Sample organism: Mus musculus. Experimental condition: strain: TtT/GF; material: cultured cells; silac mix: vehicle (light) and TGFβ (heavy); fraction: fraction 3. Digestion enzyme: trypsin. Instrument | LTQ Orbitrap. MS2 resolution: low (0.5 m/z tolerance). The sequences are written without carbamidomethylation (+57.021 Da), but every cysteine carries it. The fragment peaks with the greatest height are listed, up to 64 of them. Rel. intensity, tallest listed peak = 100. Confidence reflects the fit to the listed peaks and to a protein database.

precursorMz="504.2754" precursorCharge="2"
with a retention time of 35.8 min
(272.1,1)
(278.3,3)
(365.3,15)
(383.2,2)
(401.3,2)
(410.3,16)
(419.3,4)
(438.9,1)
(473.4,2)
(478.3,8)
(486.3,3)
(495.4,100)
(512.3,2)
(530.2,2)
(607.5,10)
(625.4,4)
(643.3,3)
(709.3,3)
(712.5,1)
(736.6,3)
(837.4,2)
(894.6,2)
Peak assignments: y2 = 278.3, y3 = 365.3, y4 = 478.3, y5 = 607.5, y6 = 736.6, y7 = 837.4, y7^2 = 419.3, b4 = 401.3, b6 = 643.3, y7-H2O^2 = 410.3, b5-H2O = 512.3, b6-H2O = 625.4, precursor-H2O^2 = 495.4
Matches:
#1 LGTEEISPR[Label:13C(6)] 0.99
Formula: C36[13C]6H72N12O16; Calculated mass: 1006.5391 Da; Precursor error: -2.8 ppm; Explained intensity: 91%; Protein match: Unconventional myosin-Ic (Myo1c, Q9WTI7); Residues the ladder does not order: L1-G2, P8-R9